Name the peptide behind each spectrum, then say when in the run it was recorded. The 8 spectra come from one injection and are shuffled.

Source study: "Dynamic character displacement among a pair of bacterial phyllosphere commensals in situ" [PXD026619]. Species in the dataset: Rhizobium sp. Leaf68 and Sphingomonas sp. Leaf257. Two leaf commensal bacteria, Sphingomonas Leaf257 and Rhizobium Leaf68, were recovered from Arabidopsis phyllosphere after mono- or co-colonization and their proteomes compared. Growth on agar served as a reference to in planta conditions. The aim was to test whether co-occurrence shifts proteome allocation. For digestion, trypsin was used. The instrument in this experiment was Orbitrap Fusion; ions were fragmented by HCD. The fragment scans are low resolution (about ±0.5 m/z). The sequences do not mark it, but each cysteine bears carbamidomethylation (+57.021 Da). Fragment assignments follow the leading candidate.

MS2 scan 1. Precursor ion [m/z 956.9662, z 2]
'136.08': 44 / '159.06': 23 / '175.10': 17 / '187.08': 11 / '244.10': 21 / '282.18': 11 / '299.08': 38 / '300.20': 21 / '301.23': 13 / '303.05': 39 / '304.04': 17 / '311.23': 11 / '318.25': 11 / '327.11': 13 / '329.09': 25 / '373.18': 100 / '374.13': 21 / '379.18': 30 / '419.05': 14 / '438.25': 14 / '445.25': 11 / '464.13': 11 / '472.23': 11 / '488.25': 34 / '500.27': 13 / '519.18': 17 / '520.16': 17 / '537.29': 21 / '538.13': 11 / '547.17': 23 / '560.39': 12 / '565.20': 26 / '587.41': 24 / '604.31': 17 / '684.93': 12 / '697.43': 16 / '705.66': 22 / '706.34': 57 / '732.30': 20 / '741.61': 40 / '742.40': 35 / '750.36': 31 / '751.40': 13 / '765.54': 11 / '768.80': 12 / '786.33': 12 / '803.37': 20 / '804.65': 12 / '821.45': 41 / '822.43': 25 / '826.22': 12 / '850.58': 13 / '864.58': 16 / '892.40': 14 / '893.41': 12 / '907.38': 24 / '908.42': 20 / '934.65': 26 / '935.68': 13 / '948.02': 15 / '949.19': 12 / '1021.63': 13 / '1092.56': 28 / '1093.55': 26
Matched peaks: 175.10 -> y1 +R; 373.18 -> y3 +PT; 488.25 -> y4 +D; 587.41 -> y5 +V; 821.45 -> y7 +AY; 934.65 -> y8 +I; 379.18 -> b4; 565.20 -> b5 +W; 604.31 -> b6-H2O; 732.30 -> b8-H2O; 537.29 -> a5; 750.36 -> y6 or b8; 803.37 -> b9-H2O or y7-H2O; 1092.56 -> y10 or b12; 948.02 -> parent-H2O++; 136.08 -> immonium Y; 374.13 -> y3 M+1; 822.43 -> y7 M+1; 935.68 -> y8 M+1
Call: GTYGWGGAAGTIAYVDPTR
ID confidence: 99%
RT: 77.3 min

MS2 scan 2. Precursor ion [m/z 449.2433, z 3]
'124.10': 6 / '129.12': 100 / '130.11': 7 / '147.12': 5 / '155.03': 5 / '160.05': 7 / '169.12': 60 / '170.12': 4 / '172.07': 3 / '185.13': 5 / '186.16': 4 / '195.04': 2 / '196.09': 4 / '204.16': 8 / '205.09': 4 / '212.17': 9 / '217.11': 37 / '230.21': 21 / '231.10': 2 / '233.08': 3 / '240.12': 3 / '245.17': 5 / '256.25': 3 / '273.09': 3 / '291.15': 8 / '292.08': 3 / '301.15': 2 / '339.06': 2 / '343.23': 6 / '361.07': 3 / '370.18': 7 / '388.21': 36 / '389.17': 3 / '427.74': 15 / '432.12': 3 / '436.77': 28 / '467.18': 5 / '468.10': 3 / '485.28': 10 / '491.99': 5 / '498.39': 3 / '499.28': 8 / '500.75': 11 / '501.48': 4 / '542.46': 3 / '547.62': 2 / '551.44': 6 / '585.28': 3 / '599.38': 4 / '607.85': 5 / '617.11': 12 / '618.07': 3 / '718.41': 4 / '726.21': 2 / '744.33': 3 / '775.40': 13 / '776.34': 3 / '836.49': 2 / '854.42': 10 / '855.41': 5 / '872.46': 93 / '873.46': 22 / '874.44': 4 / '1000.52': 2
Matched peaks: 147.12 -> y1 +K; 204.16 -> y2 +G; 291.15 -> y3 +S; 388.21 -> y4 +P; 718.41 -> y7 +TTQ; 775.40 -> y8 +G; 872.46 -> y9 +P; 436.77 -> y9++; 1000.52 -> y10 +K; 500.75 -> y10++; 551.44 -> y11++ +T; 617.11 -> y12++ +M; 245.17 -> b2 +IM; 129.12 -> y1-H2O; 370.18 -> y4-H2O; 499.28 -> y5-NH3; 854.42 -> y9-H2O; 427.74 -> y9-H2O++; 217.11 -> a2; 389.17 -> y4 M+1; 776.34 -> y8 M+1; 873.46 -> y9 M+1
Call: IMTKPGTTQPSGK
ID confidence: 99%
RT: 16.3 min

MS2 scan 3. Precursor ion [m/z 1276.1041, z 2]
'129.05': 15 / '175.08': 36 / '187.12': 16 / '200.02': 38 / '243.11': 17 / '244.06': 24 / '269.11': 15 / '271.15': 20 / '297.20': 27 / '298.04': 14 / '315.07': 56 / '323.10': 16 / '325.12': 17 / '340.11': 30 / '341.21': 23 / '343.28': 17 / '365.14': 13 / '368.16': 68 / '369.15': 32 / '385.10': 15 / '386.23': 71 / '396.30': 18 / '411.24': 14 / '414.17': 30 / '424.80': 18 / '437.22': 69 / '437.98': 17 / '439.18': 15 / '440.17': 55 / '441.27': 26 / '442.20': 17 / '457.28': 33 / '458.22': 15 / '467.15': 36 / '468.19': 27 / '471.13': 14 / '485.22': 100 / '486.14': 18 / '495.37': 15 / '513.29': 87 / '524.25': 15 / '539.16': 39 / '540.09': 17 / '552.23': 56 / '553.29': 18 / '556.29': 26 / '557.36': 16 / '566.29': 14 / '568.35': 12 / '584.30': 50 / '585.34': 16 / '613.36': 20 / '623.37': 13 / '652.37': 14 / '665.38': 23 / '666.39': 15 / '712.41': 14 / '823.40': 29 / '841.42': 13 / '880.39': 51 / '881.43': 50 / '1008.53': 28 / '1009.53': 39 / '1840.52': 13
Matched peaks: 175.08 -> y1 +R; 437.22 -> y3 +FD; 552.23 -> y4 +D; 665.38 -> y5 +I; 880.39 -> y8 +GGT; 1008.53 -> y9 +Q; 200.02 -> b3 +AAG; 271.15 -> b4 +A; 386.23 -> b5 +D; 485.22 -> b6 +V; 584.30 -> b7 +V; 712.41 -> b9 +GA; 841.42 -> b10 +E; 368.16 -> b5-H2O; 467.15 -> b6-H2O; 566.29 -> b7-H2O; 623.37 -> b8-H2O; 243.11 -> a4; 457.28 -> a6; 556.29 -> a7; 613.36 -> a8; 823.40 -> y7 or b10-H2O; 486.14 -> b6 M+1; 553.29 -> y4 M+1; 585.34 -> b7 M+1
Call: AAGADVVGAEDLMETIQGGTIDFDR
ID confidence: 99%
RT: 103.2 min

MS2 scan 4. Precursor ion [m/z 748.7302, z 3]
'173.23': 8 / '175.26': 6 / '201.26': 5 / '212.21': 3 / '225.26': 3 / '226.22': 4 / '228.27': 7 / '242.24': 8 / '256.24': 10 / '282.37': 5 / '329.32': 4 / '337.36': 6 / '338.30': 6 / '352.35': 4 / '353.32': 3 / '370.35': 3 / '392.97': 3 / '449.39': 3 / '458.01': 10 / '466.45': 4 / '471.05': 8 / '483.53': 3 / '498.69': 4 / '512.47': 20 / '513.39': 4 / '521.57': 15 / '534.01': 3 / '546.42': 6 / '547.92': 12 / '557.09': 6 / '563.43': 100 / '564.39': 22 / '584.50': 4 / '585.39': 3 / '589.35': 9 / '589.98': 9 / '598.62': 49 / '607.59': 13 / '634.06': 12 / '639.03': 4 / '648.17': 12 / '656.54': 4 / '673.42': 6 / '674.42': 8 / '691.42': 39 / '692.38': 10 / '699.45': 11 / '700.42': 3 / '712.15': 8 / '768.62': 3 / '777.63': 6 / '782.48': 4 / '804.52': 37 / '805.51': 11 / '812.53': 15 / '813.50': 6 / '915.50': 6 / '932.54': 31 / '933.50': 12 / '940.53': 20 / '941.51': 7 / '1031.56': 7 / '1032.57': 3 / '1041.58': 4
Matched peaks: 175.26 -> y1 +R; 466.45 -> y3 +QY; 563.43 -> y4 +P; 282.37 -> y4++; 691.42 -> y5 +Q; 804.52 -> y6 +L; 932.54 -> y7 +Q; 1031.56 -> y8 +V; 242.24 -> b3 +AGI; 584.50 -> b6 +ADR; 699.45 -> b7 +D; 812.53 -> b8 +I; 940.53 -> b9 +Q; 471.05 -> b9++; 1041.58 -> b10 +T; 521.57 -> b10++; 557.09 -> b11++ +A; 607.59 -> b12++ +T; 777.63 -> b15++ +VQL; 673.42 -> y5-H2O; 674.42 -> y5-NH3; 915.50 -> y7-NH3; 512.47 -> b10-H2O++; 547.92 -> b11-H2O++; 598.62 -> b12-H2O++; 648.17 -> b13-H2O++; 712.15 -> b14-H2O++; 564.39 -> y4 M+1; 692.38 -> y5 M+1; 700.42 -> b7 M+1; 805.51 -> y6 M+1; 813.50 -> b8 M+1; 933.50 -> y7 M+1; 941.51 -> b9 M+1; 1032.57 -> y8 M+1
Call: AGIADRDIQTATVQLQPQYR
ID confidence: 99%
RT: 58.4 min

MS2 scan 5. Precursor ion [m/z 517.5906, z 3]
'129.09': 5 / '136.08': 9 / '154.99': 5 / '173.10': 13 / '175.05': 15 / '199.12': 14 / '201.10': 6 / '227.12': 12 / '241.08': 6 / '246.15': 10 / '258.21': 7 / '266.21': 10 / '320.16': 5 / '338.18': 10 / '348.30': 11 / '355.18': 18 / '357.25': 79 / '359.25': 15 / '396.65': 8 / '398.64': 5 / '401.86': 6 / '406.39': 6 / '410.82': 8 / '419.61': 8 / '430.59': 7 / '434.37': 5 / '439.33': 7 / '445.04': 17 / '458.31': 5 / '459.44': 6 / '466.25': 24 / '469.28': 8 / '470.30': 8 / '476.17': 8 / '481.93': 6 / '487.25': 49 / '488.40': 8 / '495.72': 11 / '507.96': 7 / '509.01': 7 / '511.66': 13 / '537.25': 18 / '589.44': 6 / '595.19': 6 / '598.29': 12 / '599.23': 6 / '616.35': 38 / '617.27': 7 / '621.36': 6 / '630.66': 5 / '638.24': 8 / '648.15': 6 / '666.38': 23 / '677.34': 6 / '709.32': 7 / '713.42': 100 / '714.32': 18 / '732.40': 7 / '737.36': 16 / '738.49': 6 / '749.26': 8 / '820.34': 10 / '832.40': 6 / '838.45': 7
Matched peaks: 175.05 -> y1 +R; 246.15 -> y2 +A; 359.25 -> y3 +L; 487.25 -> y4 +Q; 616.35 -> y5 +E; 713.42 -> y6 +P; 357.25 -> y6++; 507.96 -> y9++ +EAT; 201.10 -> b2 +AE; 338.18 -> b3 +H; 466.25 -> b4 +Q; 537.25 -> b5 +A; 666.38 -> b6 +E; 737.36 -> b7 +A; 838.45 -> b8 +T; 419.61 -> b8++; 469.28 -> y4-H2O; 470.30 -> y4-NH3; 320.16 -> b3-H2O; 820.34 -> b8-H2O; 173.10 -> a2; 598.29 -> y5-H2O or y11-H2O++; 511.66 -> parent-H2O+++; 488.40 -> y4 M+1; 617.27 -> y5 M+1; 714.32 -> y6 M+1; 738.49 -> b7 M+1
Call: AEHQAEATPEQLAR
ID confidence: 99%
RT: 23.4 min

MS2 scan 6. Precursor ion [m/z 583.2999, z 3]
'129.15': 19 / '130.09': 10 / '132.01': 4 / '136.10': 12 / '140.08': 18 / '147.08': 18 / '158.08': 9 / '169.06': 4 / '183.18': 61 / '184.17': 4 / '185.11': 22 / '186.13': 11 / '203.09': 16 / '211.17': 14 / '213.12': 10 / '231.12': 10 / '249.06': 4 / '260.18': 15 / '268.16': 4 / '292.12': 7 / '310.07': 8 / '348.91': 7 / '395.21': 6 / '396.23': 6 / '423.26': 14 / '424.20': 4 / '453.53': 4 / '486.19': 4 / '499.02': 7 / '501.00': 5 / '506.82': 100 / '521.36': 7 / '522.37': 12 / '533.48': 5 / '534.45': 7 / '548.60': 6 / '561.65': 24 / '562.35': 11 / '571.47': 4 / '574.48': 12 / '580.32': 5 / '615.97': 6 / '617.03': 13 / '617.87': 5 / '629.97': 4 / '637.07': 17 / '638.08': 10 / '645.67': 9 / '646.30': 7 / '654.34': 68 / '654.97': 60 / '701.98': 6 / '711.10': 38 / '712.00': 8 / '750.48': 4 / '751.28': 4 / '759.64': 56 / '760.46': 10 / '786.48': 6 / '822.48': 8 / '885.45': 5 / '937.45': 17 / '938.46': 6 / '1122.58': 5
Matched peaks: 147.08 -> y1 +K; 260.18 -> y2 +L; 423.26 -> y3 +Y; 522.37 -> y4 +V; 822.48 -> y7 +GQD; 937.45 -> y8 +D; 533.48 -> y9++ +K; 1122.58 -> y10 +G; 561.65 -> y10++; 654.34 -> y12++ +GQ; 711.10 -> y13++ +I; 759.64 -> y14++ +P; 506.82 -> y14+++; 231.12 -> b2 +ET; 129.15 -> y1-H2O; 617.03 -> y11-H2O++; 701.98 -> y13-H2O++; 750.48 -> y14-H2O++; 213.12 -> b2-H2O; 310.07 -> b3-H2O; 203.09 -> a2; 136.10 -> immonium Y; 424.20 -> y3 M+1; 938.46 -> y8 M+1
Call: ETPIGQGKDGQDVYLK
ID confidence: 99%
RT: 38.0 min

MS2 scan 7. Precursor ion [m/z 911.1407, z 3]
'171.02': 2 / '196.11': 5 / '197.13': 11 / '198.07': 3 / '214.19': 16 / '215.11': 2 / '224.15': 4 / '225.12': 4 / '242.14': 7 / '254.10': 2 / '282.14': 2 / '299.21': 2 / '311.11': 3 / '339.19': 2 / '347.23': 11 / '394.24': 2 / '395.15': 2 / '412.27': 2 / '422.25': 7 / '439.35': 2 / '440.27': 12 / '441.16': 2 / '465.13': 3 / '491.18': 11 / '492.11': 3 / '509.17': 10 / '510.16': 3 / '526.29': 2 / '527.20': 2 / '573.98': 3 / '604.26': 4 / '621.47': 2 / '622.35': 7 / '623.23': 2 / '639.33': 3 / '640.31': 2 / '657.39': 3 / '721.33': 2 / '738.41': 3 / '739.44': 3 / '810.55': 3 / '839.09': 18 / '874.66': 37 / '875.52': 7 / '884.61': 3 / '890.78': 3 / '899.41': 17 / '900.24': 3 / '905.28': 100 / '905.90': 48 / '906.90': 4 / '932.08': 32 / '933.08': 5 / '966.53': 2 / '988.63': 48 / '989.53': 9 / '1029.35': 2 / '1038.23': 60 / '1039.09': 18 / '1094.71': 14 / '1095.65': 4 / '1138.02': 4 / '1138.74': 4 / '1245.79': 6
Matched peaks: 347.23 -> y3 +TAR; 573.98 -> y11++; 810.55 -> y15++; 839.09 -> y16++ +G; 874.66 -> y17++ +A; 932.08 -> y18++ +D; 988.63 -> y19++ +L; 1038.23 -> y20++ +V; 1094.71 -> y21++ +I; 1138.02 -> y22++ +S; 1245.79 -> y25++ +GGT; 242.14 -> b2 +QL; 299.21 -> b3 +G; 657.39 -> b7; 224.15 -> b2-H2O; 225.12 -> b2-NH3; 339.19 -> b4-NH3; 440.27 -> b5-NH3; 526.29 -> b6-H2O; 527.20 -> b6-NH3; 639.33 -> b7-H2O; 738.41 -> b8-H2O; 739.44 -> b8-NH3; 214.19 -> a2; 905.28 -> parent-H2O+++; 441.16 -> b5-NH3 M+1
Call: QLGGTSIVLDAGTMQLGRGETIADTAR
ID confidence: 99%
RT: 82.6 min

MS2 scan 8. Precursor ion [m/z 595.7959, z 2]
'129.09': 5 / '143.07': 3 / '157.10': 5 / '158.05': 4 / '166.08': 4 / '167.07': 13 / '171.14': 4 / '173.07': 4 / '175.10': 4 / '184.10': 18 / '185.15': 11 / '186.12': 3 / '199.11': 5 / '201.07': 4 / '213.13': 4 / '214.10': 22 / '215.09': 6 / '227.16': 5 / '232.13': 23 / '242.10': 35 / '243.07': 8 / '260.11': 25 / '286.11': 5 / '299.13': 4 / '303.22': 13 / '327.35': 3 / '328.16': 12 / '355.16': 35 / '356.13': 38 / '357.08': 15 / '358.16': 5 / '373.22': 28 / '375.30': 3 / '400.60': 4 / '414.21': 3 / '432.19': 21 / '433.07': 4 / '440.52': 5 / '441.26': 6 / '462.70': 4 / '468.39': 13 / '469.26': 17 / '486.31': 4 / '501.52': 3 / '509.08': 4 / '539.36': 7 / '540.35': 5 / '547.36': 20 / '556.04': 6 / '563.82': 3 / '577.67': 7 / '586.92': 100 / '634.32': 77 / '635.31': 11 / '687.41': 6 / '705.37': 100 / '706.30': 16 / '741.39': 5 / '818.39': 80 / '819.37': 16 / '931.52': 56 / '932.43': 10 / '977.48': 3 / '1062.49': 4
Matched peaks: 175.10 -> y1 +R; 303.22 -> y3 +AG; 432.19 -> y4 +E; 547.36 -> y5 +D; 634.32 -> y6 +S; 705.37 -> y7 +A; 818.39 -> y8 +L; 931.52 -> y9 +I; 1062.49 -> y10 +M; 260.11 -> b2 +QM; 373.22 -> b3 +I; 486.31 -> b4 +L; 157.10 -> y1-H2O; 214.10 -> y2-H2O; 286.11 -> y3-NH3; 414.21 -> y4-H2O; 687.41 -> y7-H2O; 242.10 -> b2-H2O; 355.16 -> b3-H2O; 356.13 -> b3-NH3; 468.39 -> b4-H2O; 469.26 -> b4-NH3; 539.36 -> b5-H2O; 741.39 -> b7-H2O; 232.13 -> y2 or a2; 586.92 -> parent-H2O++; 433.07 -> y4 M+1; 635.31 -> y6 M+1; 706.30 -> y7 M+1; 819.37 -> y8 M+1; 932.43 -> y9 M+1
Call: QMILASDEAGR
ID confidence: 99%
RT: 37.1 min